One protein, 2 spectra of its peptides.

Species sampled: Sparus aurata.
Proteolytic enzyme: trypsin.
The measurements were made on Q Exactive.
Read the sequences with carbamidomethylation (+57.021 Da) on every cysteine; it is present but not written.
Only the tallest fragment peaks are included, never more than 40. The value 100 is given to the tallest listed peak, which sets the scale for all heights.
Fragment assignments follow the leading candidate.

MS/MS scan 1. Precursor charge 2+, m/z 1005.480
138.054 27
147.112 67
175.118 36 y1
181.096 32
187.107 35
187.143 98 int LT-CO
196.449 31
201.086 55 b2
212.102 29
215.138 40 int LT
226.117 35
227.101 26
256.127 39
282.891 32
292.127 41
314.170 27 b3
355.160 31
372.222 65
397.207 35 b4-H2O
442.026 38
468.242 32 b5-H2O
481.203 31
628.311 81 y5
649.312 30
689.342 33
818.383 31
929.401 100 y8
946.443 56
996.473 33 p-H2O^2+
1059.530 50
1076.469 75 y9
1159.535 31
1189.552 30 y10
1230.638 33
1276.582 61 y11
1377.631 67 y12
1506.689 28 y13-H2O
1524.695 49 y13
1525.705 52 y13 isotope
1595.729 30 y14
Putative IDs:
#1 EALTAFTSLFGEDHSQTR: high

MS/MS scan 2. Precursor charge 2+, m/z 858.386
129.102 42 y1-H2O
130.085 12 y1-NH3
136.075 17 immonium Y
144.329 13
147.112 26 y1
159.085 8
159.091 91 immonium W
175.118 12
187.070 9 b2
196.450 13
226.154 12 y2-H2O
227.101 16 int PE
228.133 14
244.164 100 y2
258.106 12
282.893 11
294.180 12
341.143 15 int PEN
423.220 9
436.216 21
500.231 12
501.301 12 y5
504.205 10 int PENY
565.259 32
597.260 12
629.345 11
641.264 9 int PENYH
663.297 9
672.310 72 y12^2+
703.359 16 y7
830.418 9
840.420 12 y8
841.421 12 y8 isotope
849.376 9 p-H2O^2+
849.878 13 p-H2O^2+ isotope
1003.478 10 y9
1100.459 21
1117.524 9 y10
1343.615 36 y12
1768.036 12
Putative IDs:
#1 EGWPENYHSDSGLPK: high

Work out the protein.
Clustered mitochondria protein homolog (si:ch211-166a6.5, A0A671VX12).

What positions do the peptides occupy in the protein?
EGWPENYHSDSGLPK (603-617), EALTAFTSLFGEDHSQTR (1136-1153).

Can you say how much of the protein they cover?
That is 33 of 1405 residues, so 2%.